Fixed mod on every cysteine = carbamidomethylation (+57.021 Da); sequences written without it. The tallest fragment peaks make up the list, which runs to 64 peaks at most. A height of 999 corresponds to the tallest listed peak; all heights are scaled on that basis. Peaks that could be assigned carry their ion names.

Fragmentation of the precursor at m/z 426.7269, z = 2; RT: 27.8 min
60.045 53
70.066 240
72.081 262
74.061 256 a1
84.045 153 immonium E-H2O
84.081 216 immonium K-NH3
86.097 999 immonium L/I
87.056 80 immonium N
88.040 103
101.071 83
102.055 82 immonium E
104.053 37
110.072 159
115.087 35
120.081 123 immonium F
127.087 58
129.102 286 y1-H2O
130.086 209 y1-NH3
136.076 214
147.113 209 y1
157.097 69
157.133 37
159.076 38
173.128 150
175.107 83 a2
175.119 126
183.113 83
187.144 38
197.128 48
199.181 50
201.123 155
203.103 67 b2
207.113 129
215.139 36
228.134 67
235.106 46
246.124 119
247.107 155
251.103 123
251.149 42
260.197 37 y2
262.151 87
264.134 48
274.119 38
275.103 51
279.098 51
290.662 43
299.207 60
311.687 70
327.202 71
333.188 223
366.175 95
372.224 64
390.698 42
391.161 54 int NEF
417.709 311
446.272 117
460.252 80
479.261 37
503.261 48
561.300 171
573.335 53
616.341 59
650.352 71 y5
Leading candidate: TTNEFIK (favoured, 80%)

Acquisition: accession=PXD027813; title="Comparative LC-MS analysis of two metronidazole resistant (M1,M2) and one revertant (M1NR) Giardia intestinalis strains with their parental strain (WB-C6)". The material is from Giardia lamblia ATCC 50803. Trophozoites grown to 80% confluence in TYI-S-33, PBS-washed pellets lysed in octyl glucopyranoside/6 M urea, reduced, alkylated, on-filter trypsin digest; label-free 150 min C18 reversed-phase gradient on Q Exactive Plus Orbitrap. Recorded for this sample: material: trophozoite cells; medium: TYI-S-33; strain: WB-C6; genotype: parental, metronidazole sensitive. Proteolytic enzyme: trypsin. Instrument: Q Exactive Plus (fragmentation by HCD).